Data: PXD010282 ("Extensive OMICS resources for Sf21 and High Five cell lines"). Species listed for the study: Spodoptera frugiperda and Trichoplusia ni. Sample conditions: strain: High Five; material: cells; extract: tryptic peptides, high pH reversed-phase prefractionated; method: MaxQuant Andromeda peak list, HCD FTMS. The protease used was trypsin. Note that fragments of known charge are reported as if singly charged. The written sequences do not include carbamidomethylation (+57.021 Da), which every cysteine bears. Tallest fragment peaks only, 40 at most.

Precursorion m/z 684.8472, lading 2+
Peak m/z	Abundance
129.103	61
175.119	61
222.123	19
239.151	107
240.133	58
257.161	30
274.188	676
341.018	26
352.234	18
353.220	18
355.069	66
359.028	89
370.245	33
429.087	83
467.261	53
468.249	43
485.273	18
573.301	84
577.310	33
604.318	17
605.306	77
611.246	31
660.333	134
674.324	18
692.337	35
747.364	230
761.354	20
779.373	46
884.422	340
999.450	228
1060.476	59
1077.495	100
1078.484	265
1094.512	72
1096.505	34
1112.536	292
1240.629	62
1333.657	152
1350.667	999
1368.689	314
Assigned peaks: y1+ (175.12), y2+ (274.19), y5+ (573.30), y6+ (660.33), y7+ (747.36), y8+ (884.42), y9+ (999.45), y10+ (1112.54), y11+ (1240.63), b2+ (257.16), b3+ (370.25), b4+ (485.27), b2-H2O+ (239.15), b2-NH3+ (240.13), b3-H2O+ (352.23), b3-NH3+ (353.22), b4-H2O+ (467.26), b4-NH3+ (468.25), b5-H2O+ (604.32), b5-NH3+ (605.31), b6-NH3+ (692.34), b7-NH3+ (779.37), b10-H2O+ (1077.50), b10-NH3+ (1078.48), p+ (1368.69)
Leading candidate: QKLDHSSPSDVR [0.99]
Cleavages seen: 9 of 11
Protein's organism: Trichoplusia ni